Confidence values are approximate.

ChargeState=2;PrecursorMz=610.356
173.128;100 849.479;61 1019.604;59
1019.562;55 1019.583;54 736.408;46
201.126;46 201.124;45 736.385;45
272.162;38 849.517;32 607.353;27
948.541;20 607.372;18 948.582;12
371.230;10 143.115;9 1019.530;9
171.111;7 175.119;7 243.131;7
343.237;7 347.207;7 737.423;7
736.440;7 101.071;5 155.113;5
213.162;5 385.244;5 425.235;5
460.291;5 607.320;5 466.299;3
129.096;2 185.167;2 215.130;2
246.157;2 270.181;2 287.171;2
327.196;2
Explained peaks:
  175.119 y1 +R
  246.157 y2 +A
  347.207 y3 +T
  460.291 y4 +L
  607.353 y5 +F
  736.408 y6 +E
  849.479 y7 +I
  425.235 y7^2
  948.541 y8 +V
  1019.583 y9 +A
  201.124 b2 +TV
  272.162 b3 +A
  371.230 b4 +V
  466.299 b5-H2O
  173.128 a2
  343.237 a4
  143.115 int VA-CO
  171.111 int VA
  185.167 int VI-CO
  213.162 int VI
  243.131 int IE
  270.181 int VAV
  737.423 y6 isotope
Ranking:
  TVAVIEFLTAR, probability 99%
Modifications: none; Bond coverage: 9 of 10; Measured neutral mass: 1218.697 Da

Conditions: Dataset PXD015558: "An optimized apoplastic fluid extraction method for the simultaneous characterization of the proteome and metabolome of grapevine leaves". Sample: Vitis vinifera. Sample conditions: material: leaf apoplastic fluid; extract: apoplastic proteins, methanol/ammonium acetate precipitated, in-gel trypsin digest. Proteins were subjected to digestion with trypsin. Spectra from TripleTOF 6600.